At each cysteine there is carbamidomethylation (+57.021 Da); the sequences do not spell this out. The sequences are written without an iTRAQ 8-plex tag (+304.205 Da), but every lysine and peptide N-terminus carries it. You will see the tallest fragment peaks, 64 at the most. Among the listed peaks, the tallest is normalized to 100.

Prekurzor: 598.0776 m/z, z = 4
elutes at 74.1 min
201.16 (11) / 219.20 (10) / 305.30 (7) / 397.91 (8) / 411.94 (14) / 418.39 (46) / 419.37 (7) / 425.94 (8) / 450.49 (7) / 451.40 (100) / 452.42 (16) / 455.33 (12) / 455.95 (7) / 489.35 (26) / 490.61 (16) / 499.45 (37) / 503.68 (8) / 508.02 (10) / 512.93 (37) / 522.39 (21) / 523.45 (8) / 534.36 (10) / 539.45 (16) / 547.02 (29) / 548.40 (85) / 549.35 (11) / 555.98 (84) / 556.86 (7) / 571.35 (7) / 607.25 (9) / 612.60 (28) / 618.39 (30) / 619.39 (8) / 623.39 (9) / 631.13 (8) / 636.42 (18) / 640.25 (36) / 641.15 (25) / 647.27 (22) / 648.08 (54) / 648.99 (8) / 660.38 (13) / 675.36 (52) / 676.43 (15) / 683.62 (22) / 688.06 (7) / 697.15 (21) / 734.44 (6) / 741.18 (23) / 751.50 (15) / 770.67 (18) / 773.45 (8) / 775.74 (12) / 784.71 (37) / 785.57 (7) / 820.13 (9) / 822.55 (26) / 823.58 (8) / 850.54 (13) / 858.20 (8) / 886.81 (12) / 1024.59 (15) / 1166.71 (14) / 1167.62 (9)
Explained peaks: 411.94 is b5²⁺; 418.39 is b1; 419.37 is b1 isotope; 425.94 is y5²⁺; 451.40 is y1; 452.42 is y1 isotope; 489.35 is b2; 499.45 is y6²⁺; 512.93 is b7²⁺; 522.39 is y2; 523.45 is y2 isotope; 539.45 is b8-H2O²⁺; 548.40 is b8²⁺; 555.98 is y7²⁺; 612.60 is y8²⁺; 618.39 is b3; 636.42 is y3; 640.25 is b10²⁺; 648.08 is y9²⁺; 675.36 is b4; 676.43 is b4 isotope; 683.62 is y10²⁺; 688.06 is b11-H2O²⁺; 697.15 is b11²⁺; 734.44 is y4-NH3; 741.18 is y11²⁺; 751.50 is y4; 770.67 is b12²⁺; 784.71 is y12²⁺; 820.13 is b13²⁺; 822.55 is b5; 823.58 is b5 isotope; 850.54 is y5; 858.20 is y13²⁺; 886.81 is y14²⁺; 1024.59 is b7; 1166.71 is b9; 1167.62 is b9 isotope
Peptide: IAEGFSDAALIM(ox)VDNAK - high, 99%
Monoisotopic mass: 2388.2820 Da
Precursor mass error: -0.3 ppm
Bond coverage: 16 of 16
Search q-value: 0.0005
Neutral mass: 2388.281 Da
Order not shown by the fragments: none

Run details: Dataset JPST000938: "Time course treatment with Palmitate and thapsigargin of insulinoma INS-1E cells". Taxon: Rattus rattus. Recorded for this sample: material: INS-1E insulinoma cells; strain: INS-1E. Proteolytic enzyme: trypsin. Tandem mass spectra were obtained on LTQ Orbitrap Velos by means of CID fragmentation. Low-resolution MS/MS; allow 0.5 m/z on fragment masses.